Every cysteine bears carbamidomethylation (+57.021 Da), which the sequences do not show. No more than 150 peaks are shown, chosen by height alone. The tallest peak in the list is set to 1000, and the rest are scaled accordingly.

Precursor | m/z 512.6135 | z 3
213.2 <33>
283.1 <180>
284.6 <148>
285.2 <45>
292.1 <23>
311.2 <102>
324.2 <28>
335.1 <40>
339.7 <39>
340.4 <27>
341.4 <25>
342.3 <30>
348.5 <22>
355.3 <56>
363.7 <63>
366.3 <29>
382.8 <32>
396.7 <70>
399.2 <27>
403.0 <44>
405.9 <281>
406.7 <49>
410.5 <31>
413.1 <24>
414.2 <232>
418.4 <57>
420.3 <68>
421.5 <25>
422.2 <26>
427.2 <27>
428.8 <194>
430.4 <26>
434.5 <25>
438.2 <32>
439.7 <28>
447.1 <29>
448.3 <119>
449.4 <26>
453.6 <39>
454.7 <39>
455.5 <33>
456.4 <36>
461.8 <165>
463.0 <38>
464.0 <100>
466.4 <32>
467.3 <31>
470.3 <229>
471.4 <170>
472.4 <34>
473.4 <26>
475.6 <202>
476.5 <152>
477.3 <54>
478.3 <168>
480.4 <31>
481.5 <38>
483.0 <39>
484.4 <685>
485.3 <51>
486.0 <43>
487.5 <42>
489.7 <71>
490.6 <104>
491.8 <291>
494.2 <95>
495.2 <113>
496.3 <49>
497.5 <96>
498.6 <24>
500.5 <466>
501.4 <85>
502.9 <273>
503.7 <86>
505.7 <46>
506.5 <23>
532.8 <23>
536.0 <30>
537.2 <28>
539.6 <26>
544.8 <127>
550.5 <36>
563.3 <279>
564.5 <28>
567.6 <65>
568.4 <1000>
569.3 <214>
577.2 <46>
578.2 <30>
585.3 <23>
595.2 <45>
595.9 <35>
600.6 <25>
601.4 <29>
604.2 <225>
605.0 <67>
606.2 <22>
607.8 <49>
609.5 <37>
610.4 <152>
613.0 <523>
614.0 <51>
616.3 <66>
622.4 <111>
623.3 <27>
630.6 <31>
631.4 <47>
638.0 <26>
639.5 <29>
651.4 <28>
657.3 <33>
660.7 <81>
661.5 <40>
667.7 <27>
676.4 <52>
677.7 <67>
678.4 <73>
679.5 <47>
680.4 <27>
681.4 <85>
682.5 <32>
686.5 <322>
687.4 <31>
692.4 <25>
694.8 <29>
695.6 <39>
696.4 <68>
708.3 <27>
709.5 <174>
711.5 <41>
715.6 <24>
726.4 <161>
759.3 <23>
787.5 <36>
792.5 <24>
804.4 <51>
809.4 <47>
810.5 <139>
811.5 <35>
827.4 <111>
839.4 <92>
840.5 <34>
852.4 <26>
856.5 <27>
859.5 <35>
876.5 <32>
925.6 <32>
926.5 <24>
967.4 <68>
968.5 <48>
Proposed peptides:
* TGKPLLVTYDLCR (almost certain, 99%)
Modifications: only the fixed ones
Theoretical neutral mass: 1534.8177 Da
Precursor mass error: +0.6 ppm
Intensity explained: 15%
Bond coverage: 7 of 12
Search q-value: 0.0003
Protein: Ferrichrome transport ATP-binding protein fhuA (fhuA, A0A0H3KBC1)
Residues: 249-261
Residues whose order the peaks leave open: T1-L6
Interpreted peaks: 335.1 -> y2, 414.2 -> y6(2+), 448.3 -> y3, 449.4 -> y3 isotope, 464.0 -> y7(2+), 478.3 -> b9-H2O(2+), 544.8 -> b10(2+), 563.3 -> y4, 610.4 -> b6, 681.4 -> b12(2+), 709.5 -> b7, 726.4 -> y5, 810.5 -> b8, 811.5 -> b8 isotope, 827.4 -> y6

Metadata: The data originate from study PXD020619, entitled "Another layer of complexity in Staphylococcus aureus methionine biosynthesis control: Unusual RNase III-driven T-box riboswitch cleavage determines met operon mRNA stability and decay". The origin of the sample is Staphylococcus aureus subsp. aureus str. Newman. Sample details: strain: Newman; material: cells; medium: chemically defined medium without methionine; treatment: methionine addition after methionine deprivation; dose: 10 mM methionine; time: 60 min after methionine addition; method: Orbitrap Elite, label-free. The proteins had been digested by trypsin. Tandem mass spectra were obtained by CID. Fragment m/z values are accurate only to about 0.5.